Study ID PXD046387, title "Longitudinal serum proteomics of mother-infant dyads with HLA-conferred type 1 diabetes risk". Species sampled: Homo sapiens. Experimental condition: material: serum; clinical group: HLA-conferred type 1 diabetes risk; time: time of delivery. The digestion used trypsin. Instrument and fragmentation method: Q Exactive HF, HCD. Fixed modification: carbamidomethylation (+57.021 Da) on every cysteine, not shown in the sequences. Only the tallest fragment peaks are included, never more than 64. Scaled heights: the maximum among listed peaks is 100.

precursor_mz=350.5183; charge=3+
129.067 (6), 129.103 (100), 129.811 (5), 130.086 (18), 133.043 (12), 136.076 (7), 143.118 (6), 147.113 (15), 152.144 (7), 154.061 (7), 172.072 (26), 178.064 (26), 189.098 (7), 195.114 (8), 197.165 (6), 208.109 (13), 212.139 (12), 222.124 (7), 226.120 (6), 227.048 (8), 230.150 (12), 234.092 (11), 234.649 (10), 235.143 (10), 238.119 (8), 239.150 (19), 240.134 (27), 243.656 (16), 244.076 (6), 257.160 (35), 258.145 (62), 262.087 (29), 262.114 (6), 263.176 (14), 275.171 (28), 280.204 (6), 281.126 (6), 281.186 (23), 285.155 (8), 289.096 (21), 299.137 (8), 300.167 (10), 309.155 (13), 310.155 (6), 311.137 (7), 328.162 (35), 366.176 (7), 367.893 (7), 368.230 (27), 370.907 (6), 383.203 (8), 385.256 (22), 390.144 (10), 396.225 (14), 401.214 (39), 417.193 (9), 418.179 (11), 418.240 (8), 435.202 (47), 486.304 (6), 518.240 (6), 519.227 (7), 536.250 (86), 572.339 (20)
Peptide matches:
  TKNGITCQK | secure
Chemical formula: C42H76N14O15S
Calculated monoisotopic mass: 1048.5335 Da
Mass error: -0.4 ppm
Matched intensity: 50%
Bond coverage: 6 of 8
Order taken from the database: T1-K2, N3-G4
Labelled peaks:
129.067 6 ?
129.103 100 y1-H2O
129.811 5 ?
130.086 18 y1-NH3
133.043 12 Imm-C(cam)
136.076 7 ?
143.118 6 ?
147.113 15 y1
152.144 7 ?
154.061 7 ?
172.072 26 ?
178.064 26 ?
189.098 7 ?
195.114 8 ?
197.165 6 ?
208.109 13 ?
212.139 12 b2-H2O
222.124 7 ?
226.120 6 ?
227.048 8 ?
230.150 12 b2
234.092 11 ?
234.649 10 ?
235.143 10 ?
238.119 8 ?
239.150 19 ?
240.134 27 ?
243.656 16 ?
244.076 6 ?
257.160 35 y2-H2O
258.145 62 y2-NH3
262.087 29 ?
262.114 6 ?
263.176 14 ?
275.171 28 y2
280.204 6 ?
281.126 6 ?
281.186 23 ?
285.155 8 NGI internal
289.096 21 ?
299.137 8 ?
300.167 10 KNG internal
309.155 13 ?
310.155 6 ?
311.137 7 ?
328.162 35 ?
366.176 7 ?
367.893 7 ?
368.230 27 ?
370.907 6 ?
383.203 8 b4-H2O
385.256 22 ?
390.144 10 TCQ internal
396.225 14 ?
401.214 39 b4
417.193 9 y3-H2O
418.179 11 y3-NH3
418.240 8 ?
435.202 47 y3
486.304 6 ?
518.240 6 y4-H2O
519.227 7 y4-NH3
536.250 86 y4
572.339 20 ?